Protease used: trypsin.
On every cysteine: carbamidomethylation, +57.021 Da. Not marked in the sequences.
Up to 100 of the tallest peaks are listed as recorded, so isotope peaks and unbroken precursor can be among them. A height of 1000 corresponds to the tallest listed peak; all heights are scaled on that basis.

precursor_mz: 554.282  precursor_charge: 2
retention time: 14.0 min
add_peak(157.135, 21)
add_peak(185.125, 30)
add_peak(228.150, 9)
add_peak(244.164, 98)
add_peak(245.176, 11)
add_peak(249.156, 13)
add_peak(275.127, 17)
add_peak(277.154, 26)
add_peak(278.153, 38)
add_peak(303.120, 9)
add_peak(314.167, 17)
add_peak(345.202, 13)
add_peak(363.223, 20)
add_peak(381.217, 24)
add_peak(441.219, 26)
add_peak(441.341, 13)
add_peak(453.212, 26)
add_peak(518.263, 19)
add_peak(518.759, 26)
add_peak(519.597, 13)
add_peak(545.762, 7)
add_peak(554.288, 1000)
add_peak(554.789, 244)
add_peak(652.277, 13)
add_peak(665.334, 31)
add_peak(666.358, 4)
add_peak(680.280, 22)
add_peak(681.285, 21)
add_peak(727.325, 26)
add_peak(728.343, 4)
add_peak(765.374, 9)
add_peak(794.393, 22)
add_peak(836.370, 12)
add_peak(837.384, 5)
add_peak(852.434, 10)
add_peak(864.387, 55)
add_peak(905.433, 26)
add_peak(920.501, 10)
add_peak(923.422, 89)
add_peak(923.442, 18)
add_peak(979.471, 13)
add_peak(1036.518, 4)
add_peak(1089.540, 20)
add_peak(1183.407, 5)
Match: ALEEFHHPK 0.99
Formula: C51H74N14O14 | Calculated monoisotopic mass: 1106.5509 Da | Matched intensity: 21% | Bond coverage: 7 of 8 | Neutral mass: 1106.549 Da | Stretches of unproven order: P8-K9
Marked peaks:
  244.16 y2
  381.22 y3
  518.26 y4
  665.33 y5
  794.39 y6
  923.44 y7
  1036.52 y8
  518.76 y8^2
  185.13 b2
  314.17 b3
  727.33 b6
  864.39 b7
  905.43 y7-18
  453.21 y7-18^2
  157.14 a2
  545.76 parent-17^2